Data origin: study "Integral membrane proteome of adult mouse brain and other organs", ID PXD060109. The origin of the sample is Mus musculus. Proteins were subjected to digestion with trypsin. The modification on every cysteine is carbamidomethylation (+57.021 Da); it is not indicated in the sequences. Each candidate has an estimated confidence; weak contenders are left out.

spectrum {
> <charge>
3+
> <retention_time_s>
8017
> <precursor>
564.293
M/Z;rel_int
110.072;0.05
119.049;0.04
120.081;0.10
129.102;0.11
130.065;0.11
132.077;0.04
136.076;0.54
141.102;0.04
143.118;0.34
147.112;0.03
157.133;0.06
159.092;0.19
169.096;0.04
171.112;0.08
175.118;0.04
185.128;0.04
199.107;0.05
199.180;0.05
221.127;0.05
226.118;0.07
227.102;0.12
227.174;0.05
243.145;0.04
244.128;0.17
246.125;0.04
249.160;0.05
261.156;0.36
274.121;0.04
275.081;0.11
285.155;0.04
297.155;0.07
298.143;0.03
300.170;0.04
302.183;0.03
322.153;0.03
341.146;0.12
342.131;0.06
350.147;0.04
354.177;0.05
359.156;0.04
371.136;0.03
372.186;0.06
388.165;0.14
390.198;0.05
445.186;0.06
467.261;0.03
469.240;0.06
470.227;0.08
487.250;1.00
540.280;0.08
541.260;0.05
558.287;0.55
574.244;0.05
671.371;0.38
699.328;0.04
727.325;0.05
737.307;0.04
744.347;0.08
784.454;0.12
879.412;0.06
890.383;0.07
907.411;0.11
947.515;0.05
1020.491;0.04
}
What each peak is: y1-H2O at 129.102, Imm-Y at 136.076, int. AP-CO at 141.102, a2 at 143.118, y1 at 147.112, int. IA-CO at 157.133, Imm-W at 159.092, int. AP at 169.096, b2 at 171.112, int. IA at 185.128, int. PE-CO at 199.107, int. II-CO at 199.180, int. PE at 227.102, int. II at 227.174, y2-H2O at 243.145, y4(2+) at 244.128, int. CI-CO at 246.125, y2 at 261.156, int. CI at 274.121, int. NC at 275.081, b3 at 285.155, int. IW at 300.170, int. WY-CO at 322.153, int. PEN at 341.146, int. WY at 350.147, y3-H2O at 372.186, int. LNC at 388.165, y3 at 390.198, b4 at 445.186, y4-H2O at 469.240, y4-NH3 at 470.227, y4 at 487.250, y5-H2O at 540.280, y5-NH3 at 541.260, y5 at 558.287, int. NCIW at 574.244, y6 at 671.371, b6-NH3 at 727.325, b6 at 744.347, y7 at 784.454, a7 at 879.412, b7-NH3 at 890.383, b7 at 907.411, y8 at 947.515, b8 at 1020.491
Likeliest peptide: GLNCIWYIIAPENK
P(correct): 99%
Modifications: only the fixed ones; Formula: C78H119N19O21S; Explained intensity: 86%; Cleavages seen: 11 of 13; Protein match: Cubilin (Cubn, Q9JLB4); Position in protein: 3182-3195; Species: Mus musculus; Precursor neutral mass: 1689.857 Da; Order not fixed by the main ion series: G1-L2, I5-W6